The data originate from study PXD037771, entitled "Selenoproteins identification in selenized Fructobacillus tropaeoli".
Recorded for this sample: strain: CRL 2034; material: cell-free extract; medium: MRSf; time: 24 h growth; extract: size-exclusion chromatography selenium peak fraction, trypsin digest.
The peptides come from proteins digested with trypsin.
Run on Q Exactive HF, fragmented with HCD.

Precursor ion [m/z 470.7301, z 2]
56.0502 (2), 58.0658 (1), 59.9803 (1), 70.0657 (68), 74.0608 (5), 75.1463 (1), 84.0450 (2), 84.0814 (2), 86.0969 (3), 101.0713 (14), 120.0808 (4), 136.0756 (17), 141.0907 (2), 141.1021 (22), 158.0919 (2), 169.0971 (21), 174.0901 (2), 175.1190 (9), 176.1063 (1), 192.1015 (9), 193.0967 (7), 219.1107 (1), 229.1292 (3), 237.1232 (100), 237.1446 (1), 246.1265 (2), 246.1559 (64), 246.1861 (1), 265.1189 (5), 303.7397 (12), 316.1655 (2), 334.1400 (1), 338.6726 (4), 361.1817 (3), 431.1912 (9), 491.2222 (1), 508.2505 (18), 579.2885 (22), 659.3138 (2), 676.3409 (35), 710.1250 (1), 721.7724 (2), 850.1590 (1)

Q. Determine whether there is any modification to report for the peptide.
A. No modification to report.

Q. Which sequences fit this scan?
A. TYPAFDAR
Assignment confidence: secure, 99%

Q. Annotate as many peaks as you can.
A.
ion	m/z
Imm-P	70.0657
a(1)	74.0608
Imm-F	120.0808
Imm-Y	136.0756
internal PA-CO	141.1021
y(1)-NH3	158.0919
internal PA	169.0971
y(1)	175.1190
internal AF	219.1107
y(2)-NH3	229.1292
a(2)	237.1232
y(2)	246.1559
b(2)	265.1189
internal PAF	316.1655
internal AFD	334.1400
y(6)++	338.6726
y(3)	361.1817
internal PAFD	431.1912
y(4)-NH3	491.2222
y(4)	508.2505
y(5)	579.2885
y(6)-NH3	659.3138
y(6)	676.3409

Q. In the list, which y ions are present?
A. y1, y2, y3, y4, y5 and y6.

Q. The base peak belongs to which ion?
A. It is a(2) at m/z 237.1232: the first 2 residues (TY), charge 1+, minus CO.

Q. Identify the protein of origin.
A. 2,3-bisphosphoglycerate-dependent phosphoglycerate mutase (gpmA, A0A3F3HHC1), residues 137 to 144.